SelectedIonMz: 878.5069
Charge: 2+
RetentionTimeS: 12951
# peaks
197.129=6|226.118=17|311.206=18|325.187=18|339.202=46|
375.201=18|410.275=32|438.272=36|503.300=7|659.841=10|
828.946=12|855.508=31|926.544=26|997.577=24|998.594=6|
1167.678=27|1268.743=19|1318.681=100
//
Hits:
1) FLNLTGLAAPLQAGTLR	strong
Mods: none; Formula: C80H134N22O22; Calculated monoisotopic mass: 1755.0043 Da; Matched intensity: 42%; Bonds covered: 6 of 16; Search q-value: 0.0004; From protein: Uncharacterized protein (PP_4941, Q88D86); Residues: 138-154; Order not fixed by the main ion series: F1-N3, G6-L7, P10-R17
Peak annotations: y(8) = 855.508, y(9) = 926.544, y(10) = 997.577, y(12) = 1167.678, y(13) = 1268.743, b(3) = 375.201, int(PLQ) = 339.202

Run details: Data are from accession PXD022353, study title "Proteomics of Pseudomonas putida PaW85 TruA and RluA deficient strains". The sample was prepared from Pseudomonas putida KT2440. Sample conditions: strain: PaW85 (KT2440 isogenic); material: whole cells; genotype: truA deletion; medium: M9 glucose + casamino acids; time: mid-log phase. Proteolysis was carried out with trypsin. Note that the instrument was LTQ Orbitrap XL.